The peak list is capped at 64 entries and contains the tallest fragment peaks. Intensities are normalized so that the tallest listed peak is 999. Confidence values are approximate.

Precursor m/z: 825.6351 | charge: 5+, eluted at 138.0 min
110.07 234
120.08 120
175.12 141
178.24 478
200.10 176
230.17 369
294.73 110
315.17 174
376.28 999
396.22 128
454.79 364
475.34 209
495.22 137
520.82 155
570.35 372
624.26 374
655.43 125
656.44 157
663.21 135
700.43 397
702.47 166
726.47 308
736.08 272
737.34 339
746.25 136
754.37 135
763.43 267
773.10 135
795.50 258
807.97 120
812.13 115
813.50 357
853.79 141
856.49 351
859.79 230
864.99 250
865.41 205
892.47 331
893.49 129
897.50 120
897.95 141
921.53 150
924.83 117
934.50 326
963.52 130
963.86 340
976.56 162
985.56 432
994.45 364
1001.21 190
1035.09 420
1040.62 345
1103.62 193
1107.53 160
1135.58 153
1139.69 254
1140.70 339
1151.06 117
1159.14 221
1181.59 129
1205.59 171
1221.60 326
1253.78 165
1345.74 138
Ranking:
1. LHDEEIQELQAQIQDQHVQIDVDVSK[TMT6plex]PDLTAALR - very high
Modified residues: a TMT 6/10/11-plex tag on K26 | Chemical formula: C175[13C]4H292N49[15N]O61 | Bond coverage: 17 of 33 | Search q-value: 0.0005 | Organism: Felis catus
Identified fragments: 175.12: y1, 856.49: y8, 700.43: y11^2, 864.99: y14^2, 921.53: y15^2, 985.56: y16^2, 1035.09: y17^2, 1103.62: y18^2, 736.08: y18^3, 859.79: y21^3, 1345.74: y22^2, 897.50: y22^3, 963.86: y24^3, 495.22: b4, 624.26: b5, 737.34: b6, 865.41: b7, 994.45: b8, 1107.53: b9, 976.56: y16-H2O^2, 1159.14: y19-NH3^2, 110.07: immonium H, 230.17: whole tag

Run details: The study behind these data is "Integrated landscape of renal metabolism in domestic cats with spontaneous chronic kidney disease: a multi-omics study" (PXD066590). Species: Felis catus. Conditions of this sample: material: kidney medulla. enzyme=trypsin. Source instrument: Orbitrap Fusion Lumos.